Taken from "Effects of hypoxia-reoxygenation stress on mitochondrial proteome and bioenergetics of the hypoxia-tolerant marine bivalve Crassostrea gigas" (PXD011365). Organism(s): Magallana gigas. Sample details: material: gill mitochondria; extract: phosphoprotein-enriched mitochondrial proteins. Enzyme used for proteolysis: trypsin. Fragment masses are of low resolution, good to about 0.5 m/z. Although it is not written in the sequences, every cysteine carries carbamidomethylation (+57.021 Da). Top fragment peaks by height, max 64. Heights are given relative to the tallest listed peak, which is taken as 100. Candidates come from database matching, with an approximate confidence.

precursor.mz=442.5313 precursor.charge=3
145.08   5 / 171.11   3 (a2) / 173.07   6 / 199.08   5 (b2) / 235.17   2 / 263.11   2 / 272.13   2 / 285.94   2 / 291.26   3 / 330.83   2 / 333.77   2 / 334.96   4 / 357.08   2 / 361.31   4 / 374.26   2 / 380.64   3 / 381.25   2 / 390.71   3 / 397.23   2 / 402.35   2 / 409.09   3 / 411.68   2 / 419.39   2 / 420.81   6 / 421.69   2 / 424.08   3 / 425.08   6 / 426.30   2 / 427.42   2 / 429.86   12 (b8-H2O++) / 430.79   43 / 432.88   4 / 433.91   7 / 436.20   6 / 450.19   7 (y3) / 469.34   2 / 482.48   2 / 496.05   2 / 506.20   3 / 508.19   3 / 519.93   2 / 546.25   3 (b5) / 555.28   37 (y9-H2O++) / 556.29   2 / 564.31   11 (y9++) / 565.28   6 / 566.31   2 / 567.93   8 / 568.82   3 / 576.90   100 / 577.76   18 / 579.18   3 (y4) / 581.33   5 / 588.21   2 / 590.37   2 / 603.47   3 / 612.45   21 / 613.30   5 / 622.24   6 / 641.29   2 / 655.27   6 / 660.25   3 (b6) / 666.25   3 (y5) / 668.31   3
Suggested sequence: VVSPYNSEDCR, 99%
Modified residues: only the fixed ones
Elemental formula: C54H84N16O21S
Theoretical neutral mass: 1324.5718 Da
Precursor mass error: +0.2 ppm
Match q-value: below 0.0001
Observed mass: 1324.572 Da
Stretches of unproven order: S3-Y5, D9-R11